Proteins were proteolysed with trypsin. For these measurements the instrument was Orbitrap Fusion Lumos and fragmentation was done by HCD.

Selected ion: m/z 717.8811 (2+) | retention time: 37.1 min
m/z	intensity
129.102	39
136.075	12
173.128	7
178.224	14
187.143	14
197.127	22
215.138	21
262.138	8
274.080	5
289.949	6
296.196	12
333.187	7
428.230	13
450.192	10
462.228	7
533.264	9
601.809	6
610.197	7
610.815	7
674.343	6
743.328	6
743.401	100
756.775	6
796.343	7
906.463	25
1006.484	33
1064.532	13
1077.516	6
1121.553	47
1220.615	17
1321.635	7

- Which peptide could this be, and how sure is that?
  1. ITVGGTYPLAEASR: high

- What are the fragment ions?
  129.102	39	unknown
136.075	12	Y immonium
173.128	7	unknown
178.224	14	unknown
187.143	14	a2
197.127	22	b2-18
215.138	21	b2
262.138	8	unknown
274.080	5	unknown
289.949	6	unknown
296.196	12	b3-18
333.187	7	y3
428.230	13	unknown
450.192	10	unknown
462.228	7	y4
533.264	9	y5
601.809	6	y12-18^2
610.197	7	unknown
610.815	7	y12^2
674.343	6	b7-18
743.328	6	unknown
743.401	100	y7
756.775	6	unknown
796.343	7	unknown
906.463	25	y8
1006.484	33	unknown
1064.532	13	y10
1077.516	6	unknown
1121.553	47	y11
1220.615	17	y12
1321.635	7	unknown

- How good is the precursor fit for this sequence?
  Theory gives m/z 717.8830; the error is then -2.6 ppm.